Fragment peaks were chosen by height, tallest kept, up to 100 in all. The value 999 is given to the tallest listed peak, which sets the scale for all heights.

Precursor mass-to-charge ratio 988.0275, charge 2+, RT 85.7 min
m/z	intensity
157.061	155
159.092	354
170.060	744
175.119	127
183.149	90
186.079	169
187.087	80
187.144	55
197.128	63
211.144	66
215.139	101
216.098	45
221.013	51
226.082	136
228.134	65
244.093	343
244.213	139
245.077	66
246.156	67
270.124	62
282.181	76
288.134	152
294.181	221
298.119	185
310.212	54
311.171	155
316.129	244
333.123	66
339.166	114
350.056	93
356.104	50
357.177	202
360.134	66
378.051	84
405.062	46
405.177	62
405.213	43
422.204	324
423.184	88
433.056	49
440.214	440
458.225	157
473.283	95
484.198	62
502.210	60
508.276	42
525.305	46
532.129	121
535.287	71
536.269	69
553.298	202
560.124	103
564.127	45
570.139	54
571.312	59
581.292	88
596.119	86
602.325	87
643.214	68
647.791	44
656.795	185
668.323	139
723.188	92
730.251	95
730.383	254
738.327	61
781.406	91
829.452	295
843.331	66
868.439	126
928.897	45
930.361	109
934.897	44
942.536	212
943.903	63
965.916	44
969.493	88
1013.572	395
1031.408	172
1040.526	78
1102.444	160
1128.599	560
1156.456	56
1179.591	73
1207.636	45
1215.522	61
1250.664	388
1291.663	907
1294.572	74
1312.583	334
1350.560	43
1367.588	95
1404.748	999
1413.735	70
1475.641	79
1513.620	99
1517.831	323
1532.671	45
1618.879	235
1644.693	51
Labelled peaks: 175.119 (y1); 246.156 (y2); 473.283 (y4); 602.325 (y5); 730.383 (y6); 829.452 (y7); 942.536 (y8); 1013.572 (y9); 1128.599 (y10); 1291.663 (y11); 1404.748 (y12); 1517.831 (y13); 1618.879 (y14); 244.093 (b2); 357.177 (b3); 458.225 (b4); 571.312 (b5); 226.082 (b2-H2O); 339.166 (b3-H2O); 440.214 (b4-H2O); 553.298 (b5-H2O); 216.098 (a2); 187.144 (int LT-CO); 197.128 (int LT-H2O); 215.139 (int LT); 228.134 (int NL)
Assignment: ENLTILYDALVQENIAR
Posterior probability: 0.99
Modified residues: none
Intensity explained: 44%
Backbone bonds with an ion: 14 of 16
Observed mass: 1974.040 Da
Residues the ladder does not order: E1-N2, N14-I15

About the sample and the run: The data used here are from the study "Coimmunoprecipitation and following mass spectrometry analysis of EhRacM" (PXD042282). Species of origin: Entamoeba histolytica HM-1:IMSS. Conditions of this sample: strain: HM-1:IMSS; material: trophozoites; genotype: empty vector (pEhEx-HA mock); treatment: DSP crosslinking; medium: BIS medium; extract: anti-HA co-immunoprecipitation eluate. Digestion of the proteins employed trypsin. Acquisition instrument: Orbitrap Fusion Lumos.